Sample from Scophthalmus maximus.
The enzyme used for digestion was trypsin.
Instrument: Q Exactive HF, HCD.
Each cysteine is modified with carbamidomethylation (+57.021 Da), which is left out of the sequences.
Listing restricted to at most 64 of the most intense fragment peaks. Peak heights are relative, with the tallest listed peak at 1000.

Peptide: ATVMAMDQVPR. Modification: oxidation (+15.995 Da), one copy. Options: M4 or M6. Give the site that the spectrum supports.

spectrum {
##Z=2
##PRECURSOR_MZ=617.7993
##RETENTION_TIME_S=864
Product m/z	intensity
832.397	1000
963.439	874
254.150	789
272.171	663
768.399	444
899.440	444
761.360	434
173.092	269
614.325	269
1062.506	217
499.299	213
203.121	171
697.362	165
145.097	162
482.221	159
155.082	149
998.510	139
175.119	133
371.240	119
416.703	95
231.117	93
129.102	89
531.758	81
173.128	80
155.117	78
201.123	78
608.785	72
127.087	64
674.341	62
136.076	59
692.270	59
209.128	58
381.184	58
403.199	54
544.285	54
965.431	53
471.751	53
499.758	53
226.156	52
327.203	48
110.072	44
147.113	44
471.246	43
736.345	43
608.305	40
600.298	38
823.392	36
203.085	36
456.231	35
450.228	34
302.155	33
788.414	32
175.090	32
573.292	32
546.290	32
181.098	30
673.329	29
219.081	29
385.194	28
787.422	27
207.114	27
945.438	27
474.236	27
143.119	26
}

The modification is assigned to M6: ATVMAM(+15.99)DQVPR. Judged by y7++ at 416.703, y6+ at 761.360 and y7+ at 832.397, the fit is to M6 and not to M4.

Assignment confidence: near certain, 99%
Peak labels: a2+ 145.097 | b2-H2O+ 155.082 | b2+ 173.092 | int(TV-CO) 173.128 | int(MA-CO) 175.090 | y1+ 175.119 | int(TV) 201.123 | int(MA) 203.085 | int(VM-CO) 203.121 | int(AM(+15.99)) 219.081 | int(VM) 231.117 | b3-H2O+ 254.150 | y2+ 272.171 | int(VMA) 302.155 | y3+ 371.240 | y6++ 381.184 | b4-H2O+ 385.194 | b4+ 403.199 | y7++ 416.703 | b5-H2O+ 456.231 | b5+ 474.236 | y8++ 482.221 | y4+ 499.299 | y9-CH4SO++ 499.758 | y9++ 531.758 | y5+ 614.325 | y6-CH4SO+ 697.362 | y6+ 761.360 | y7-CH4SO+ 768.399 | y7+ 832.397 | y8-CH4SO+ 899.440 | y9-CH4SO+ 998.510 | y9+ 1062.506